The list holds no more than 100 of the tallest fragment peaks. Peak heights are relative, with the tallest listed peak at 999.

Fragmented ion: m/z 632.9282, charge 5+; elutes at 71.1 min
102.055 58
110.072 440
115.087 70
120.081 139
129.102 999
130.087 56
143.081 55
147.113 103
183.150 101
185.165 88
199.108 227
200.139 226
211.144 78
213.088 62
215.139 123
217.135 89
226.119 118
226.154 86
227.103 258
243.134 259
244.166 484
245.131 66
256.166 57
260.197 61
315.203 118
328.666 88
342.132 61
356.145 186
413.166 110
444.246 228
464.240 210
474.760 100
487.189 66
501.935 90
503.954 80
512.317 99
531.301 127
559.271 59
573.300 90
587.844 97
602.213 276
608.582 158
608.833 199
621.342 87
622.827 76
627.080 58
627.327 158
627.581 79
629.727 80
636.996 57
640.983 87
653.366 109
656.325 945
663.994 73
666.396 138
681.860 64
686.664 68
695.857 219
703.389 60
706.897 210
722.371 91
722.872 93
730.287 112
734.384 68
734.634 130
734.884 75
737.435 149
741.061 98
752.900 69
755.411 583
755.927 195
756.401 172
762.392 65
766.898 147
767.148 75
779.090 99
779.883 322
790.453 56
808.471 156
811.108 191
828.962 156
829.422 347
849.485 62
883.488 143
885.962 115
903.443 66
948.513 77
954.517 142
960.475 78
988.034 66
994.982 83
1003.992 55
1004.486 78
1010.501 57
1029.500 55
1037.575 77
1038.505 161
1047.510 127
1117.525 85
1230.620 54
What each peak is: {"y1 +K": 147.113, "y2 +P": 244.166, "y3 +A": 315.203, "y4 +E": 444.246, "y5 +D": 559.271, "y6 +P": 656.325, "y6 2+": 328.666, "y8 +KV": 883.488, "y12 2+": 621.342, "y14 2+ +SD": 722.371, "y15 2+ +D": 779.883, "y16 2+ +V": 829.422, "y17 2+ +L": 885.962, "y21 3+": 741.061, "y23 3+ +PL": 811.108, "b2 +PE": 227.103, "b3 +E": 356.145, "b4 +M": 487.189, "b5 +D": 602.213, "b11 2+": 627.327, "b12 2+ +H": 695.857, "b12 3+": 464.240, "b13 3+ +L": 501.935, "b15 3+ +VD": 573.300, "b17 2+ +SD": 960.475, "b18 2+ +S": 1003.992, "b19 2+ +S": 1047.510, "y1-H2O": 129.102, "y1-NH3": 130.087, "y2-H2O": 226.154, "b18-H2O 2+": 994.982, "b19-H2O 2+": 1038.505, "a2": 199.108, "internal PL-CO": 183.150, "internal AK": 200.139, "internal PL": 211.144, "internal PD": 213.088, "internal PDE": 342.132, "internal PDEA": 413.166, "imm E": 102.055, "imm H": 110.072, "y14 2+ isotope": 722.872, "b18 2+ isotope": 1004.486}
First choice: PEEMDKPLISLHLVDSDSSLAKVPDEAPK
ID confidence: 99%
Mods: none | Elemental formula: C138H226N34O48S | Bond coverage: 21 of 28 | Source protein: Metalloreductase STEAP3 (STEAP3, Q658P3) | Observed mass: 3159.605 Da

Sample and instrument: The sample was obtained from Homo sapiens. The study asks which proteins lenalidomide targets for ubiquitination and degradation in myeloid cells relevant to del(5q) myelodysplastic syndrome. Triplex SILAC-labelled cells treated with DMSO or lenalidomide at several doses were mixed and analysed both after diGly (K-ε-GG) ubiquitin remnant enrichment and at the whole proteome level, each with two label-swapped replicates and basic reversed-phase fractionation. Sample details: extract: whole proteome; method: triplex SILAC (light/medium/heavy), basic reversed-phase fractionation, Q Exactive; silac mix: light DMSO, medium lenalidomide 1 uM, heavy lenalidomide 10 uM; fraction: 07. The proteins were cleaved with trypsin. Frag. method: HCD.